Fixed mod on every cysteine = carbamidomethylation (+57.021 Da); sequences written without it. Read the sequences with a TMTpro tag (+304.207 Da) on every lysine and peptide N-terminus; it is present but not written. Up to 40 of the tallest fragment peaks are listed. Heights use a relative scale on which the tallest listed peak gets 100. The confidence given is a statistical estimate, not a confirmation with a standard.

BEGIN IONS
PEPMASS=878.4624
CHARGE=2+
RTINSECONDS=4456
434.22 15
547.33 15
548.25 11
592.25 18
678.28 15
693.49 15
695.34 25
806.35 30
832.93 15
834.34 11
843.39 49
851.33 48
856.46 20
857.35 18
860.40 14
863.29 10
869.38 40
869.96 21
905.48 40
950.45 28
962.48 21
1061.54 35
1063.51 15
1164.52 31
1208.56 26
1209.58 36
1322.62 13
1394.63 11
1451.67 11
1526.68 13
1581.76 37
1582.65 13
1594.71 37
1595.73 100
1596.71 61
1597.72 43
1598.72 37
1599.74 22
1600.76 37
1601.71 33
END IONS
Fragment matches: 434.22 [y4]; 592.25 [b3]; 678.28 [y6-NH3]; 693.49 [b4]; 695.34 [y6]; 806.35 [b5]; 834.34 [y8-NH3]; 851.33 [y8]; 869.38 [parent-H2O(2+)]; 905.48 [b6]; 950.45 [y9]; 962.48 [b7]; 1061.54 [b8]; 1063.51 [y10]; 1164.52 [y11]; 1208.56 [b9]; 1322.62 [b10]; 1394.63 [y13]; 1581.76 [b13]; 1582.65 [b13 13C]
First choice: GTETLVGVFNGSDR
Chance of being right: 99%
Mass error: -1.2 ppm | Intensity explained: 45% | Bond coverage: 10 of 13 | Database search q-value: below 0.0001 | Order not shown by the fragments: T2-E3, G11-D13

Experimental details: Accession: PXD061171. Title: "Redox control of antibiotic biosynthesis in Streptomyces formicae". In terms of species, the sample is from Streptomyces formicae. Sample conditions: material: whole-cell biomass; medium: SFM agar; time: 5 days growth. The digest was prepared with trypsin. Measured on Orbitrap Eclipse (CID). MS2 resolution: low (0.5 m/z tolerance).